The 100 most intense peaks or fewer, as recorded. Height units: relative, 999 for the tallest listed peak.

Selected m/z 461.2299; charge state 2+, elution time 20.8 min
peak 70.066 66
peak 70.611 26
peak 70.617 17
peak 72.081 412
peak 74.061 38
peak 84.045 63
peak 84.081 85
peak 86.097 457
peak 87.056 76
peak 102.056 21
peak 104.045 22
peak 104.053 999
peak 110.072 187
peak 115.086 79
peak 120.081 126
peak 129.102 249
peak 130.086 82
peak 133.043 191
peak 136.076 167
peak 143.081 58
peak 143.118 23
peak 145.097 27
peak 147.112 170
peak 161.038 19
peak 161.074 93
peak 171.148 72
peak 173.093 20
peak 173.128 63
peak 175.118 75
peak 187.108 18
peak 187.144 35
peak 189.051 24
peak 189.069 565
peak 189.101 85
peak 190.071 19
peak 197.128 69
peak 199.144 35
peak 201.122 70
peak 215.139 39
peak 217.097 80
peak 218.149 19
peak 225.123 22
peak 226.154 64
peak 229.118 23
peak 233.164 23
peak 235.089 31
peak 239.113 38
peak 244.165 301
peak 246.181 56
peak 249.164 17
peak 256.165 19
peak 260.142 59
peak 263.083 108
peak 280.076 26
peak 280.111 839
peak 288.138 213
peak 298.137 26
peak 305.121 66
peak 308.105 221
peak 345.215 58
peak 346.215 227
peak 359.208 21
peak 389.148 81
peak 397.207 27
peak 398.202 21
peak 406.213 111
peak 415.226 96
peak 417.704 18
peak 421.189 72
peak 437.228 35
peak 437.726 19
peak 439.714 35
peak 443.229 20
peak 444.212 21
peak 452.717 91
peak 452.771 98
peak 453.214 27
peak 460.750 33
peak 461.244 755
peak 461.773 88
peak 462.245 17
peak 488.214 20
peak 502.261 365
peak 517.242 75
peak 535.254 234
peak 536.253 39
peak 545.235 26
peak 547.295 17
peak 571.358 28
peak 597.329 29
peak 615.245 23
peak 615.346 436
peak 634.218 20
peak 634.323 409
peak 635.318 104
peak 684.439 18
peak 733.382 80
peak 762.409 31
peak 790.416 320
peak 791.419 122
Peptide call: MGVVEC[Carbamidomethyl]VK, 0.99
Modifications: carbamidomethylation on C6
Calculated monoisotopic mass: 920.4460 Da
Mass error: -0.8 ppm
Share of listed intensity explained: 42%
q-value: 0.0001
From protein: Peptidase M24 domain-containing protein (PSYICH_LOCUS6878, A0A9P0GDS9)
Protein positions: 290-297
Taxon: Psylliodes chrysocephalus
Observed mass: 920.445 Da
Residues whose order the peaks leave open: none
Peak identities: 147.112 y1 +K, 246.181 y2 +V, 406.213 y3 +C[Carbamidomethyl], 535.254 y4 +E, 634.323 y5 +V, 790.416 y7 +GV, 189.069 b2 +MG, 288.138 b3 +V, 129.102 y1-H2O, 130.086 y1-NH3, 517.242 y4-H2O, 161.074 a2, 260.142 a3, 452.717 prec-NH3++, 256.165 int. GVV, 389.148 int. VEC[Carbamidomethyl], 488.214 int. VVEC[Carbamidomethyl], 72.081 imm. V, 84.045 imm. E-H2O, 84.081 imm. K-NH3, 102.056 imm. E, 104.053 imm. M, 133.043 imm. C(cam), 190.071 b2 iso1, 453.214 prec-NH3++ iso1, 536.253 y4 iso1, 791.419 y7 iso1
Likely interfering peptide: C[Carbamidomethyl]FLSGNPK [z=2] - 244.165 y2, 308.105 b2, 421.189 b3, 502.261 y5, 615.346 y6, 762.409 y7

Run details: The sample analysed here came from Psylliodes chrysocephalus. Experimental condition: material: whole body, adult females (pool of 4). Digestion was done with trypsin. Precursors were fragmented using HCD; instrument: Q Exactive.